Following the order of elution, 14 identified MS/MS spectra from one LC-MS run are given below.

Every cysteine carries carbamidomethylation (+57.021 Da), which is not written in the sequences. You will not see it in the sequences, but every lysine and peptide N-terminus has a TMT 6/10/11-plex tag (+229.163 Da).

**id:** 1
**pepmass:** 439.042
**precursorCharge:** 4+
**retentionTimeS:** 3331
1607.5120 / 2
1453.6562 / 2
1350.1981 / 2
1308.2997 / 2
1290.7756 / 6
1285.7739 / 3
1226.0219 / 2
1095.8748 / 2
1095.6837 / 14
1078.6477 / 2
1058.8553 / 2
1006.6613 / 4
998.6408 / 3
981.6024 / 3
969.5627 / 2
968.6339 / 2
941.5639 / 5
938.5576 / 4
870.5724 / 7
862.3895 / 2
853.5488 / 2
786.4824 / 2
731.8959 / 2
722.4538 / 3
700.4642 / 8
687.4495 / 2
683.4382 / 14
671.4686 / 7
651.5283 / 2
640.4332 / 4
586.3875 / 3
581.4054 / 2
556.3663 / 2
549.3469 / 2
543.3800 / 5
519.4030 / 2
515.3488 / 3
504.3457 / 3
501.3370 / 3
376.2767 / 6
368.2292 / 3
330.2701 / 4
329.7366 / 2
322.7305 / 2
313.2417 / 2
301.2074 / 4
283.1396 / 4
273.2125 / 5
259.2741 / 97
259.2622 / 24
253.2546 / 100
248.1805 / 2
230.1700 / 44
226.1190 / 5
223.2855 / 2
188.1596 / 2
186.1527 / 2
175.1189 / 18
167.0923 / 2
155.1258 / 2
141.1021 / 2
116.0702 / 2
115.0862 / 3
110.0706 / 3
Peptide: AKPQGLPAKR, probability 99%
Mods: only the fixed ones; Residues whose order the peaks leave open: P3-Q4, G5-L6, P7-K9
What each peak is:
y1+: 175.1189
y4+: 700.4642
y6+: 870.5724
y8+: 1095.6837
b1+: 301.2074
b2++: 329.7366
y2-NH3+: 515.3488
y3-NH3+: 586.3875
y4-NH3+: 683.4382
y6-NH3+: 853.5488
y7-NH3+: 981.6024
y8-NH3+: 1078.6477
a1+: 273.2125
whole tag: 230.1700

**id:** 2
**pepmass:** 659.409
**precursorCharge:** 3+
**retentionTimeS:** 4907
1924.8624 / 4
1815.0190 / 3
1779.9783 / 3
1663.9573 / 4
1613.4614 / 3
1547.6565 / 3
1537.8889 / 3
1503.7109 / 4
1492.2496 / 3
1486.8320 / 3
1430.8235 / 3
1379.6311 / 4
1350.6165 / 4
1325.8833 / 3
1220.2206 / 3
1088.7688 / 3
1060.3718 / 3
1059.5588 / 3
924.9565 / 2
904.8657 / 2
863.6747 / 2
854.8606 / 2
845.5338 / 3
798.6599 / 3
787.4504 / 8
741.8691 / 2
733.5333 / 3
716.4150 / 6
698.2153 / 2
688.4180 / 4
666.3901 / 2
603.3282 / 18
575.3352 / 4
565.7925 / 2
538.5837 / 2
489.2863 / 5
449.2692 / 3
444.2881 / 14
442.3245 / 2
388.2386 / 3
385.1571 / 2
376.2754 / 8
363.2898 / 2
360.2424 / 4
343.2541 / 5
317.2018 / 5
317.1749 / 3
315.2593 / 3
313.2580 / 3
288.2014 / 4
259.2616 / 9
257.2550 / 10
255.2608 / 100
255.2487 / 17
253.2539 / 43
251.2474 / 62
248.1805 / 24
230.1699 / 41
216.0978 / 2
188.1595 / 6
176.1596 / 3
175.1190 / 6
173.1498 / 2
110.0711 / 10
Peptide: SATNIAASNALKK, probability 90%
Mods: only the fixed ones; Residues whose order the peaks leave open: A7-N9, A10-L11
What each peak is:
y1+: 376.2754
y2+: 733.5333
b1+: 317.2018
b2+: 388.2386
b3+: 489.2863
b4+: 603.3282
b5+: 716.4150
b6+: 787.4504
b9+: 1059.5588
a2+: 360.2424
a4+: 575.3352
a5+: 688.4180
whole tag: 230.1699

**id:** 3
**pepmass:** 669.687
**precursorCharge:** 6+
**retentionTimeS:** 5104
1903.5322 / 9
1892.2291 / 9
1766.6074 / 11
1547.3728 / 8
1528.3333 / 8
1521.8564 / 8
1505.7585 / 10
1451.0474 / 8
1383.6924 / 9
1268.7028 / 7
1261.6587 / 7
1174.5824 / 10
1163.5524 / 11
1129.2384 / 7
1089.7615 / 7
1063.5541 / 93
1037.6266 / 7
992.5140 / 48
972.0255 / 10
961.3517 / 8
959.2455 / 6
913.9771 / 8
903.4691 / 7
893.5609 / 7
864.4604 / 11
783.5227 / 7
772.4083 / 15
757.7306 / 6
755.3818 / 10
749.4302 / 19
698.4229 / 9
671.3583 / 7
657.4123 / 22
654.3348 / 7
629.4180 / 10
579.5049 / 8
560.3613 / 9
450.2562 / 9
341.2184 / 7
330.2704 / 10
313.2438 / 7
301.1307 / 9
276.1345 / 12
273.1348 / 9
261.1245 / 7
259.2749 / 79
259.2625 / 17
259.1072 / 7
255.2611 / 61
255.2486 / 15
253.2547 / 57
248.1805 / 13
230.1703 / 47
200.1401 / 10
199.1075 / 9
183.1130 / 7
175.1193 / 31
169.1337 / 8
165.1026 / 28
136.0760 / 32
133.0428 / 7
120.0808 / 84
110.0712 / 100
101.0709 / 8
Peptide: GYNKFPYCNAHYPTTKPTQVADTPENRR, probability 90%
Mods: only the fixed ones; Residues whose order the peaks leave open: G1-Y2, N3-P13, T14-K16, P17-D22, P24-R27
What each peak is:
y1+: 175.1193
y5+: 671.3583
y6+: 772.4083
y12+: 1383.6924
y15++: 972.0255
b2+: 450.2562
y5-NH3+: 654.3348
y6-NH3+: 755.3818
internal TTK: 560.3613
internal PTTK: 657.4123
Q immonium: 101.0709
H immonium: 110.0712
F immonium: 120.0808
C(cam) immonium: 133.0428
Y immonium: 136.0760
whole tag: 230.1703

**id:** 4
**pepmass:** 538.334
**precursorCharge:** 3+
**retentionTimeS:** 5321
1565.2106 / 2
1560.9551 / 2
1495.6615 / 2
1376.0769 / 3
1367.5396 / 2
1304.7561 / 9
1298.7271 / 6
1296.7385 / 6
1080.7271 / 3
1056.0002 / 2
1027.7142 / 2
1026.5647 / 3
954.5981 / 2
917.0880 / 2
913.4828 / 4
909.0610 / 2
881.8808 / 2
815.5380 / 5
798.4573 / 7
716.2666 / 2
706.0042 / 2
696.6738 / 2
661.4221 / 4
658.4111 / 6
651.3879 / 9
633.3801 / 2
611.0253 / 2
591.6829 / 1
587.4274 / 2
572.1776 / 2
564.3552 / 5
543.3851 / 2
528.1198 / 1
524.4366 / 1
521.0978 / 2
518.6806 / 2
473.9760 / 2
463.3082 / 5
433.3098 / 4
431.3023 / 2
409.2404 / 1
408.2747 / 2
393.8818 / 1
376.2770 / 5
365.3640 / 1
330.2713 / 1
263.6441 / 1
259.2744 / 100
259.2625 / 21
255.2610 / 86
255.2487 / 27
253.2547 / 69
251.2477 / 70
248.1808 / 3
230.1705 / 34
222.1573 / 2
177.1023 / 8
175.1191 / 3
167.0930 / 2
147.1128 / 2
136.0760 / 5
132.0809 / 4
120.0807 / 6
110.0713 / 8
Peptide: KLDFSTSK, probability 90%
Mods: only the fixed ones; Residues whose order the peaks leave open: none
What each peak is:
y1+: 376.2770
y2+: 463.3082
y3+: 564.3552
y4+: 651.3879
y5+: 798.4573
y6+: 913.4828
y7+: 1026.5647
b1+: 587.4274
b3+: 815.5380
b3++: 408.2747
y4-H2O+: 633.3801
F immonium: 120.0807
whole tag: 230.1705

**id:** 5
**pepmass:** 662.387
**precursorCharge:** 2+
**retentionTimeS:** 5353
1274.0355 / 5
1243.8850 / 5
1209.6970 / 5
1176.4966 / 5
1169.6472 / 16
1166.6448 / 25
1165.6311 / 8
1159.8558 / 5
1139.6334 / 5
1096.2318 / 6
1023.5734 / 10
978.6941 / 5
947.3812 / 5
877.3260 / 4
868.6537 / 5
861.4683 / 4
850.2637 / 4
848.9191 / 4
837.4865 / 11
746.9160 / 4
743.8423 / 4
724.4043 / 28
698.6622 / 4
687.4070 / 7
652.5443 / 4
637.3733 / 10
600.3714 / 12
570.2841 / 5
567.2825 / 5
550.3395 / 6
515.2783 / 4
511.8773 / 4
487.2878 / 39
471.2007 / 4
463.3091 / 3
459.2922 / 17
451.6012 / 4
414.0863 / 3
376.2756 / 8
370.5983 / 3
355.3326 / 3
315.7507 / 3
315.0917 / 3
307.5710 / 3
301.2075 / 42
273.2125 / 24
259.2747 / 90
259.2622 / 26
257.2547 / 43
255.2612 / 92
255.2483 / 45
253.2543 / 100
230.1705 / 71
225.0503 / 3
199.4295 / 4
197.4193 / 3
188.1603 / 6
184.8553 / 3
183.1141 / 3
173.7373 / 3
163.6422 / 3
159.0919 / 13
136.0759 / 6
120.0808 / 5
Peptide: AWISSSSK, probability 99%
Mods: only the fixed ones; Residues whose order the peaks leave open: none
What each peak is:
y1+: 376.2756
y2+: 463.3091
y3+: 550.3395
y4+: 637.3733
y5+: 724.4043
y6+: 837.4865
y7+: 1023.5734
b1+: 301.2075
b2+: 487.2878
b3+: 600.3714
b4+: 687.4070
b6+: 861.4683
a1+: 273.2125
a2+: 459.2922
W immonium: 159.0919
whole tag: 230.1705

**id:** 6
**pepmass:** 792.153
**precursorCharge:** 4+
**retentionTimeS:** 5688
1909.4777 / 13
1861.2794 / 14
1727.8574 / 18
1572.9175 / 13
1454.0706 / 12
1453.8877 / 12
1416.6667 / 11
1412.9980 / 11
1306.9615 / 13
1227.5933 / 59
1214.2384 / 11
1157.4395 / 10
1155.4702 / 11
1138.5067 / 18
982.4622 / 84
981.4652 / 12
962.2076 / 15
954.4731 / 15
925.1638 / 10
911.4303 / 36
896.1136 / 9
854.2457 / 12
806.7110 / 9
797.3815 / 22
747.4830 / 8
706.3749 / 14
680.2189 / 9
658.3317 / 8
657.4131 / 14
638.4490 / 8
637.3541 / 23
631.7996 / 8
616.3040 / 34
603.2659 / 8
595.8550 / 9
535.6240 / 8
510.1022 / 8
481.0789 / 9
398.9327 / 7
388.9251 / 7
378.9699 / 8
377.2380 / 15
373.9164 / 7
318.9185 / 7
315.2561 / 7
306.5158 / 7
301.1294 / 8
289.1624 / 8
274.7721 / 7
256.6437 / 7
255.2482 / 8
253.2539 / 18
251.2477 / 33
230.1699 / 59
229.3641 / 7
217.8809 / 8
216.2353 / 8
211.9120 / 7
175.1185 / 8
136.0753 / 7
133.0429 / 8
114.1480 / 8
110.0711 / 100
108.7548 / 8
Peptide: FPYCNAHYPTTKPTQVADTPENR, probability 90%
Mods: only the fixed ones; Residues whose order the peaks leave open: P2-Y3, H7-K12, P13-D18, T19-E21
What each peak is:
y1+: 175.1185
y2+: 289.1624
y5+: 616.3040
y11+: 1227.5933
b1+: 377.2380
b3+: 637.3541
b4+: 797.3815
b5+: 911.4303
b6+: 982.4622
a6+: 954.4731
internal PTTK: 657.4131
H immonium: 110.0711
C(cam) immonium: 133.0429
Y immonium: 136.0753
whole tag: 230.1699

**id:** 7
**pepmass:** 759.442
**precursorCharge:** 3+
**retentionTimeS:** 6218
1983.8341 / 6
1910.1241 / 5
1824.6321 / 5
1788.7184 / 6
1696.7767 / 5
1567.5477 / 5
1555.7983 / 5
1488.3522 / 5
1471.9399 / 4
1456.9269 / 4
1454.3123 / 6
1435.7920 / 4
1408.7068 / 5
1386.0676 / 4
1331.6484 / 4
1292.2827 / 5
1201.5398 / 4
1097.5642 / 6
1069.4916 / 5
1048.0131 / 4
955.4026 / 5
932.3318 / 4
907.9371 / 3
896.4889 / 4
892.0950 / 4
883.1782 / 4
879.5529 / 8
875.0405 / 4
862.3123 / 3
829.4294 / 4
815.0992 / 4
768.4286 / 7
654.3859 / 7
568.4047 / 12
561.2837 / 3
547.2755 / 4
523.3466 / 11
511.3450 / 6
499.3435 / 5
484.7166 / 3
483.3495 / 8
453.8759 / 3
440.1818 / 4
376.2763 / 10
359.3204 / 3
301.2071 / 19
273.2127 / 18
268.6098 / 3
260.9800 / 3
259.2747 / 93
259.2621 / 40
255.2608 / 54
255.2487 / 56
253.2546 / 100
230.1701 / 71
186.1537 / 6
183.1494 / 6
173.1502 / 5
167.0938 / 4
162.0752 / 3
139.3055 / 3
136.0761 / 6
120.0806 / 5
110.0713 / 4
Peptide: APIKPVDSNQNMFK, probability 90%
Mods: only the fixed ones; Residues whose order the peaks leave open: P2-I3, P5-D7, S8-N9
What each peak is:
y1+: 376.2763
y2+: 523.3466
y3+: 654.3859
y4+: 768.4286
y5+: 896.4889
y7+: 1097.5642
y10+: 1408.7068
b1+: 301.2071
b3+: 511.3450
a1+: 273.2127
a3+: 483.3495
F immonium: 120.0806
whole tag: 230.1701

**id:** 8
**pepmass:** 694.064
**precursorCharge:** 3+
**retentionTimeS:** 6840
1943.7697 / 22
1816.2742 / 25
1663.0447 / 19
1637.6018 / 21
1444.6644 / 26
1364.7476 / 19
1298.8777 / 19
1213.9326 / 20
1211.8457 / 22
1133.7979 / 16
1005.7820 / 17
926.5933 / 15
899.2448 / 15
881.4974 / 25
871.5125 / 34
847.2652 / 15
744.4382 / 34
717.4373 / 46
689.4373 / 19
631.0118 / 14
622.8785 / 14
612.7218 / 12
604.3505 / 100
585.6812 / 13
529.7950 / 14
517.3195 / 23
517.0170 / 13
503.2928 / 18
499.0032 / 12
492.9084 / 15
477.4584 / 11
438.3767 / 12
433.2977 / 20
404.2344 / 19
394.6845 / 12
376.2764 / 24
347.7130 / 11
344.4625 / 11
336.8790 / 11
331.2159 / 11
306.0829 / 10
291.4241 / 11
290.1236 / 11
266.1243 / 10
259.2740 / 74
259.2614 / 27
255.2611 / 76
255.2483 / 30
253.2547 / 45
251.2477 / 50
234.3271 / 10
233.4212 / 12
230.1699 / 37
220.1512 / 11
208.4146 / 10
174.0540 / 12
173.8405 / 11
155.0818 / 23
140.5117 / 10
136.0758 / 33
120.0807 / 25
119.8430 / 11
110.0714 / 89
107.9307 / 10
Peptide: SSISIPGLSQHQLASVAR, probability 90%
Mods: only the fixed ones; Residues whose order the peaks leave open: S1-S2, P6-G7, L8-Q10, Q12-L13, A14-R18
What each peak is:
y5+: 503.2928
y7+: 744.4382
y8+: 881.4974
b2+: 404.2344
b3+: 517.3195
b4+: 604.3505
b5+: 717.4373
b7+: 871.5125
a5+: 689.4373
H immonium: 110.0714
whole tag: 230.1699

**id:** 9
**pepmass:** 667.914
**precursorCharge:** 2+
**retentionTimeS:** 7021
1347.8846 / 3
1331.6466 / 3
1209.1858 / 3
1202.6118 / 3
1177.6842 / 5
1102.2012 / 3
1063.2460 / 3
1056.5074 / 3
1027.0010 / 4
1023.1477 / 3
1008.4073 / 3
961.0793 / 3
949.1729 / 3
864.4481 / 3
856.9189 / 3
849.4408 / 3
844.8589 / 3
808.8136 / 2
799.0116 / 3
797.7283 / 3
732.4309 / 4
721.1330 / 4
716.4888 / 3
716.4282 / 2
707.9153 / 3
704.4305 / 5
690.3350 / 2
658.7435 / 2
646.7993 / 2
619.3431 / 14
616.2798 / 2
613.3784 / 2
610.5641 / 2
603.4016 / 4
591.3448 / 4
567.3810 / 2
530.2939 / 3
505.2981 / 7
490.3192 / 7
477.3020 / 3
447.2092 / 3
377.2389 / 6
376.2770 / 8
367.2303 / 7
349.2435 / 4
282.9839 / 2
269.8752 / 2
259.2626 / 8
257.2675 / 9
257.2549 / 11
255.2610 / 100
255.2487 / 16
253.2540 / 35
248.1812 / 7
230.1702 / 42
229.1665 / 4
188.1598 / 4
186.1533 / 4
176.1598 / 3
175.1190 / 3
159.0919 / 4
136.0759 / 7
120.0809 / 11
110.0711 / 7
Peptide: FQNLINK, probability 95%
Mods: only the fixed ones; Residues whose order the peaks leave open: none
What each peak is:
y1+: 376.2770
y2+: 490.3192
y3+: 603.4016
y4+: 716.4888
b1+: 377.2389
b2+: 505.2981
b3+: 619.3431
b4+: 732.4309
a1+: 349.2435
a2+: 477.3020
a3+: 591.3448
a4+: 704.4305
F immonium: 120.0809
whole tag: 230.1702

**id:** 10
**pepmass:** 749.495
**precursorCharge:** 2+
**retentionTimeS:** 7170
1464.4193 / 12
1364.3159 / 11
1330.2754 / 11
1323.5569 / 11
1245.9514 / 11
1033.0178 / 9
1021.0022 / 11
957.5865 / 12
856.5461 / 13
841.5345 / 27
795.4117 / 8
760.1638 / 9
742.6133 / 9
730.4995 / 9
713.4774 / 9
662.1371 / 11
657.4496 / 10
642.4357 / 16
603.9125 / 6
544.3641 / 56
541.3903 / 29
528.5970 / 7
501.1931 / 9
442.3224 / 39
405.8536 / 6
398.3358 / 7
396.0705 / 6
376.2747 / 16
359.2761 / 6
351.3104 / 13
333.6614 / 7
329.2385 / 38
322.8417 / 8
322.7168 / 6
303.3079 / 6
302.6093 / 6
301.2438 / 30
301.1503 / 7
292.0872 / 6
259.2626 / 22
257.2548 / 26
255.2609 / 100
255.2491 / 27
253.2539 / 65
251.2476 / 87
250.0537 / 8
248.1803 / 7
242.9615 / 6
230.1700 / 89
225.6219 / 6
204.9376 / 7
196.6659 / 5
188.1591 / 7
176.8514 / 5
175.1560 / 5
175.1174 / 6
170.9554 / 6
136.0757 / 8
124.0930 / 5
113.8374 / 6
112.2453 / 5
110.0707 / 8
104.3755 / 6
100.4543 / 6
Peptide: VLVTAQLPAK, probability 99%
Mods: only the fixed ones; Residues whose order the peaks leave open: P8-A9
What each peak is:
y1+: 376.2747
y3+: 544.3641
y4+: 657.4496
y6+: 856.5461
y7+: 957.5865
b1+: 329.2385
b2+: 442.3224
b3+: 541.3903
b4+: 642.4357
b5+: 713.4774
b6+: 841.5345
a1+: 301.2438
internal TAQ: 301.1503
whole tag: 230.1700

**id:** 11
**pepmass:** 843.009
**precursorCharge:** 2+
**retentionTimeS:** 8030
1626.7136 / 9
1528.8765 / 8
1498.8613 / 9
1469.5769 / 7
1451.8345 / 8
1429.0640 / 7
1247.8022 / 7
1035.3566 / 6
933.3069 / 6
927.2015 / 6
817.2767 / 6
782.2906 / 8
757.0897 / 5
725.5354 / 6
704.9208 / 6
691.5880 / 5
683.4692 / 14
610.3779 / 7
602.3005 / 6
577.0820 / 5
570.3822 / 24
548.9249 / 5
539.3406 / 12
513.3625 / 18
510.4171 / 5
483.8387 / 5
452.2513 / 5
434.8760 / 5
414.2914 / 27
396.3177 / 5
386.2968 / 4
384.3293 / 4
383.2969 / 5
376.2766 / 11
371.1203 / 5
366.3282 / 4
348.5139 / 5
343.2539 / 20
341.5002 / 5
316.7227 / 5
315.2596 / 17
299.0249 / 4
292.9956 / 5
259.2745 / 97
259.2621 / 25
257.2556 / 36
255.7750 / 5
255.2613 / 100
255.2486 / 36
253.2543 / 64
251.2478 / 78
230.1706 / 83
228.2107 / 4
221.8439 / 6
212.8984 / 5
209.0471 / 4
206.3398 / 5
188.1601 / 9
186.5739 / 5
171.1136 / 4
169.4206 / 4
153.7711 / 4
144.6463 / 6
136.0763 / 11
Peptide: LAVGLTQYAYK, probability 99%
Mods: only the fixed ones; Residues whose order the peaks leave open: T6-Y8
What each peak is:
y1+: 376.2766
y2+: 539.3406
y3+: 610.3779
b1+: 343.2539
b2+: 414.2914
b3+: 513.3625
b4+: 570.3822
b5+: 683.4692
a1+: 315.2596
a2+: 386.2968
Y immonium: 136.0763
whole tag: 230.1706

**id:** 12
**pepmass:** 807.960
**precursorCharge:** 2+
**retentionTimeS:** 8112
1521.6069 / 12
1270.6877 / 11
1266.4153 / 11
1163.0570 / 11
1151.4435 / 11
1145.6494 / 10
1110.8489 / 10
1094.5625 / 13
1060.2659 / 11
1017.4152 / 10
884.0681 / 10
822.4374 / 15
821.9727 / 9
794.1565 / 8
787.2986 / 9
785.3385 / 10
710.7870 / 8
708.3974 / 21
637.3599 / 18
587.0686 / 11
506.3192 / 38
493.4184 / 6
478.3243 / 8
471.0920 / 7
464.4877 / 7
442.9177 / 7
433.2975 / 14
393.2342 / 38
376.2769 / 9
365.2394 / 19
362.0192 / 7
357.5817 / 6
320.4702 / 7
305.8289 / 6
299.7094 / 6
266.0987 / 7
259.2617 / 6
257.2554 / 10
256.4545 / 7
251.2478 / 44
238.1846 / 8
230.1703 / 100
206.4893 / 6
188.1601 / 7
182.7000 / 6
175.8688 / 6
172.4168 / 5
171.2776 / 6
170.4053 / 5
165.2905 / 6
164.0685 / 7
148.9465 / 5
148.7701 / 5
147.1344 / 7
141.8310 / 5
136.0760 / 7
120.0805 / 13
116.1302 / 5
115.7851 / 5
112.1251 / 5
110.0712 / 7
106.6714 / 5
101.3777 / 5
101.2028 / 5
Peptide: YIMANFNVGK, probability 99%
Mods: only the fixed ones; Residues whose order the peaks leave open: F6-V8
What each peak is:
y1+: 376.2769
y2+: 433.2975
b1+: 393.2342
b2+: 506.3192
b3+: 637.3599
b4+: 708.3974
b5+: 822.4374
a1+: 365.2394
a2+: 478.3243
F immonium: 120.0805
Y immonium: 136.0760
whole tag: 230.1703

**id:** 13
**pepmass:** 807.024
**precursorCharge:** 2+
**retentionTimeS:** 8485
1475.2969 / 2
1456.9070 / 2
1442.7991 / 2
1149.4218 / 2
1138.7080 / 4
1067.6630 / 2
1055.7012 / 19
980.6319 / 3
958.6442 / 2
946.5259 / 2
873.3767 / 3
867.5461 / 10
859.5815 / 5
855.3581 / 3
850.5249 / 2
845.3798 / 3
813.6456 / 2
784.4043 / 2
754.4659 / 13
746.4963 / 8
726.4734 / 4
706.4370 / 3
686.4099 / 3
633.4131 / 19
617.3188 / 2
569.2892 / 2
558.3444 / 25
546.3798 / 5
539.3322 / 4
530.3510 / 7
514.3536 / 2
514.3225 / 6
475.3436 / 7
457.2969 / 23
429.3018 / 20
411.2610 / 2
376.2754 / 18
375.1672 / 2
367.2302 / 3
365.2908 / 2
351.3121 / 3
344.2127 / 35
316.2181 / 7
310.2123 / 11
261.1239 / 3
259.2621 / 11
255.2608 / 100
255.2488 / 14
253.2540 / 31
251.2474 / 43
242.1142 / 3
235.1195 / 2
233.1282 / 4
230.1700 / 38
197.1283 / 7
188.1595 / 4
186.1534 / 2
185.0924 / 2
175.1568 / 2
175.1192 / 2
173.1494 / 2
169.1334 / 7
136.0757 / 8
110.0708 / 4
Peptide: NLTPVLISAVK, probability 99%
Mods: only the fixed ones; Residues whose order the peaks leave open: none
What each peak is:
y1+: 376.2754
y2+: 475.3436
y3+: 546.3798
y4+: 633.4131
y5+: 746.4963
y6+: 859.5815
y7+: 958.6442
y8+: 1055.7012
b1+: 344.2127
b2+: 457.2969
b3+: 558.3444
b5+: 754.4659
b6+: 867.5461
b7+: 980.6319
b8+: 1067.6630
b9+: 1138.7080
b6-NH3+: 850.5249
a1+: 316.2181
a2+: 429.3018
a3+: 530.3510
a5+: 726.4734
internal PVL: 310.2123
internal LTPV: 411.2610
whole tag: 230.1700

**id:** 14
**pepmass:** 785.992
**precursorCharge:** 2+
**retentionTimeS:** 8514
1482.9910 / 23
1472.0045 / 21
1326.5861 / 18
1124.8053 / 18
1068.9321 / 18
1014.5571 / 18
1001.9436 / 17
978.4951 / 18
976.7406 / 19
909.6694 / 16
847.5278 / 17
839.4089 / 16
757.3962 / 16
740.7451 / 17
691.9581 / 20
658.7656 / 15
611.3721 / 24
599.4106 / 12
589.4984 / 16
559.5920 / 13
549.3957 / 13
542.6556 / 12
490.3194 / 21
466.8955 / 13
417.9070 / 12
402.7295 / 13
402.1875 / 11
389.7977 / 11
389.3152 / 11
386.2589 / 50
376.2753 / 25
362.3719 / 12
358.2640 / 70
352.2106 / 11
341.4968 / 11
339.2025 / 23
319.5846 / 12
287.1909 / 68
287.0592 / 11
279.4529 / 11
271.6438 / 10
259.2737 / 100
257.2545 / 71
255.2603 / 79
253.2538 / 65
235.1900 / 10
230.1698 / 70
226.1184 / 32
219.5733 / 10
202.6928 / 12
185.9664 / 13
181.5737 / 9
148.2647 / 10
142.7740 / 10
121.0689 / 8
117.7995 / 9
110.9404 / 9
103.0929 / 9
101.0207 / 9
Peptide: GVPQLILMNK, probability 98%
Mods: only the fixed ones; Residues whose order the peaks leave open: P3-Q4, I6-M8
What each peak is:
y1+: 376.2753
y2+: 490.3194
y5+: 847.5278
b1+: 287.1909
b2+: 386.2589
b4+: 611.3721
a2+: 358.2640
internal PQL: 339.2025
whole tag: 230.1698

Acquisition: The biological material was derived from Mytilus galloprovincialis. Conditions of this sample: run type: fraction series; material: hemocytes; tmt mix: 5 control and 5 Vibrio splendidus infected pools; fraction: high pH fraction 8. Protease used: trypsin. Analysis was carried out on LTQ Orbitrap Elite.